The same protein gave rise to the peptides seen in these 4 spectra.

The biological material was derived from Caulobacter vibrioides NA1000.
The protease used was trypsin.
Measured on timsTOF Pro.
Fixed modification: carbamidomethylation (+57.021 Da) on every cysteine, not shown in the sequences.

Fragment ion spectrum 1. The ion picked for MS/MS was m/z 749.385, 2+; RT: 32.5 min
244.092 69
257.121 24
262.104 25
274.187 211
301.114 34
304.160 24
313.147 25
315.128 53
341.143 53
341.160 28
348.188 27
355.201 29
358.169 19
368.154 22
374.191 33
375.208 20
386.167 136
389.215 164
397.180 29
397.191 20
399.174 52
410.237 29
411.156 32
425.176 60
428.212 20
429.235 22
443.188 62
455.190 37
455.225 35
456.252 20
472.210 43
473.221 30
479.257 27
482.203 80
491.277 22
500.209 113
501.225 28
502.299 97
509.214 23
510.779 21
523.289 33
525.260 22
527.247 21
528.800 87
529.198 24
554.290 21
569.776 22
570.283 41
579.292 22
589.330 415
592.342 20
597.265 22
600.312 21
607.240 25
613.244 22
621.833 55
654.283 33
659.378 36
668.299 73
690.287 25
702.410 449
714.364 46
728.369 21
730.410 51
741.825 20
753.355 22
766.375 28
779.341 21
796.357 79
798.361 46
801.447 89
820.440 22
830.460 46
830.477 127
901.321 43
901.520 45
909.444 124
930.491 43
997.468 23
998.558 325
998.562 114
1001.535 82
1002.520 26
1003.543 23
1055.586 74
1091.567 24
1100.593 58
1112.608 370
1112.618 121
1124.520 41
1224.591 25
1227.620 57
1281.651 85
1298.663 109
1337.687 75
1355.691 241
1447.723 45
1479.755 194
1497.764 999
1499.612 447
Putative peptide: AAGGEGGPAQLSIDVR (99%)
Peak labels: 1497.764 is prec; 702.410 is y6; 589.330 is y5; 1112.608 is y11; 1355.691 is y14; 274.187 is y2; 389.215 is y3; 386.167 is b5; 830.477 is y7; 909.444 is b11; 998.562 is y9; 500.209 is b7; 1298.663 is y13; 502.299 is y4; 1281.651 is y13-NH3; 482.203 is b7-H2O; 796.357 is b10; 1337.687 is y14-H2O; 1055.586 is y10; 668.299 is b9; 244.092 is GGE internal; 443.188 is b6; 425.176 is b6-H2O; 315.128 is AGGE internal; 341.143 is EGGP internal; 901.520 is y8; 301.114 is GGEG internal; 410.237 is PAQL internal; 1224.591 is b14; 257.121 is b4; 429.235 is LSID internal; 368.154 is b5-H2O; 491.277 is y9-NH3++; 597.265 is b8; 779.341 is b10-NH3; 358.169 is a5

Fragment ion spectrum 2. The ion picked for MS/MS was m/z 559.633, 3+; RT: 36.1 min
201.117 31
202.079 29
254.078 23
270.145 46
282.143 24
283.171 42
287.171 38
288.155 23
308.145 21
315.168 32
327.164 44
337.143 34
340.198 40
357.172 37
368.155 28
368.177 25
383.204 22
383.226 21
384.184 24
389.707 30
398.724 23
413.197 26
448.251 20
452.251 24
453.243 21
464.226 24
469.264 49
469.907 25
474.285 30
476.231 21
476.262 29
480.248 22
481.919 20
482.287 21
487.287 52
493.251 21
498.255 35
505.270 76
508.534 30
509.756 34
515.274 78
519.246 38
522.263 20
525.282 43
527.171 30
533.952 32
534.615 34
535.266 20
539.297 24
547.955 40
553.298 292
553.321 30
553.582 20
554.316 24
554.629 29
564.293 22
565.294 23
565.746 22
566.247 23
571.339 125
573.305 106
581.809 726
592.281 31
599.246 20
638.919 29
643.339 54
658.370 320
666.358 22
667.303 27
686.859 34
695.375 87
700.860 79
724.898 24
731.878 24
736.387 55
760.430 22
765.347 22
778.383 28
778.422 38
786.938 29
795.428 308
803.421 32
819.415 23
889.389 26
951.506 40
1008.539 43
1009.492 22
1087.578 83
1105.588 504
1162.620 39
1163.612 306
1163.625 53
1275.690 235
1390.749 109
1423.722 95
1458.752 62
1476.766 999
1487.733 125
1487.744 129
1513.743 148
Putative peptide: SLSNLGPGGVHSPLWR (99%)
Peak labels: 1476.766 is y14; 581.809 is y11++; 1105.588 is y10; 658.370 is y5; 795.428 is y6; 553.298 is y10++; 1275.690 is y12; 571.339 is y4; 573.305 is y11-NH3++; 695.375 is y13++; 1087.578 is y10-H2O; 515.274 is b5; 1458.752 is y14-H2O; 1163.625 is y11 isotope; 487.287 is a5; 270.145 is b3-H2O; 1008.539 is y9; 951.506 is y8; 1162.620 is y11; 498.255 is b5-NH3; 686.859 is y13-NH3++; 315.168 is LSN internal; 389.707 is y6-NH3++; 474.285 is y3; 553.321 is y4-H2O; 476.262 is y8++; 384.184 is b4-H2O; 554.316 is y4-NH3; 288.155 is b3

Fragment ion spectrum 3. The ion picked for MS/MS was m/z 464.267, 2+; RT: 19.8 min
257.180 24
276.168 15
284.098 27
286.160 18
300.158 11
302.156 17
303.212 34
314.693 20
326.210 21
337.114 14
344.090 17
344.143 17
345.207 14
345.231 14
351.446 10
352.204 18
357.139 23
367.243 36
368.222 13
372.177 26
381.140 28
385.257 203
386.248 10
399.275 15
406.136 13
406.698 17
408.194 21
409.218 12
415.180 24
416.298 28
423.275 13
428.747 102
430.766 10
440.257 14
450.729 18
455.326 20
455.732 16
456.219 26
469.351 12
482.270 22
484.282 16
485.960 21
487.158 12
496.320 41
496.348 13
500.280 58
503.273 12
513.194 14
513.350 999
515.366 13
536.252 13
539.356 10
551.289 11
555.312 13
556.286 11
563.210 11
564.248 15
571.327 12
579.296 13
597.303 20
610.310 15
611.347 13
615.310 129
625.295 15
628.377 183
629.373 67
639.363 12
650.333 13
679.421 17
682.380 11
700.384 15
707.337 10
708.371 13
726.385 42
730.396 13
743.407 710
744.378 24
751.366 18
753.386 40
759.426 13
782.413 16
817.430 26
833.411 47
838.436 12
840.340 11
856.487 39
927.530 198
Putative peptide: ALDDPIRK (99%)
Peak labels: 513.350 is y4; 743.407 is y6; 927.530 is prec; 628.377 is y5; 428.747 is y7++; 726.385 is y6-NH3; 496.320 is y4-NH3; 856.487 is y7; 367.243 is PIR internal; 303.212 is y2; 416.298 is y3; 415.180 is b4; 257.180 is y4++; 482.270 is DPIR internal; 314.693 is y5++; 344.143 is LDD internal; 399.275 is y3-NH3; 611.347 is y5-NH3; 300.158 is b3

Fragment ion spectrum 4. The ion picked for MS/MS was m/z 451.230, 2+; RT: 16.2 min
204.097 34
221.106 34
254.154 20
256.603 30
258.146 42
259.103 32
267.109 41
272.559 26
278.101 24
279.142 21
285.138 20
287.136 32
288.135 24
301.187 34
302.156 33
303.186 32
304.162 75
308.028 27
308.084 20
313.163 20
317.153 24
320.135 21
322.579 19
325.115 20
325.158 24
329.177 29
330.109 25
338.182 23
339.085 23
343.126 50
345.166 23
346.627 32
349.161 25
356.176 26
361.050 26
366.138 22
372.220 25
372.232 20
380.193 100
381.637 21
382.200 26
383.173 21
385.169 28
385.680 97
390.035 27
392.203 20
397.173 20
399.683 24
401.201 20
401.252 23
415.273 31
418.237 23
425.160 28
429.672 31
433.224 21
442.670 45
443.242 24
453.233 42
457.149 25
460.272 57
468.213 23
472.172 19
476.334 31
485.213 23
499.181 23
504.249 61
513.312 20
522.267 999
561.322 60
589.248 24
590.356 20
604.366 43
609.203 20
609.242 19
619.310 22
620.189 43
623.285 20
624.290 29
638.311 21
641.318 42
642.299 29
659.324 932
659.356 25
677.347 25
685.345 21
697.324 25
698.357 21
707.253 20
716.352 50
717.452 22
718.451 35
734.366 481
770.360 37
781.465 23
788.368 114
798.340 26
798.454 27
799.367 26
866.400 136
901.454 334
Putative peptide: LEHAFER (95%)
Peak labels: 522.267 is y4; 659.324 is y5; 901.454 is prec; 788.368 is y6; 380.193 is b3; 385.680 is y6-H2O++; 304.162 is y2; 641.318 is y5-H2O; 267.109 is EH internal; 770.360 is y6-H2O; 287.136 is y2-NH3; 642.299 is y5-NH3; 485.213 is EHAF internal

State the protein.
Probable peptidoglycan D,D-transpeptidase FtsI (ftsI, B8H0A0).

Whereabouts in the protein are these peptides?
SLSNLGPGGVHSPLWR (2-17), LEHAFER (26-32), ALDDPIRK (205-212), AAGGEGGPAQLSIDVR (213-228).

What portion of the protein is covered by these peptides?
In residues: 47 of 589, or 8%.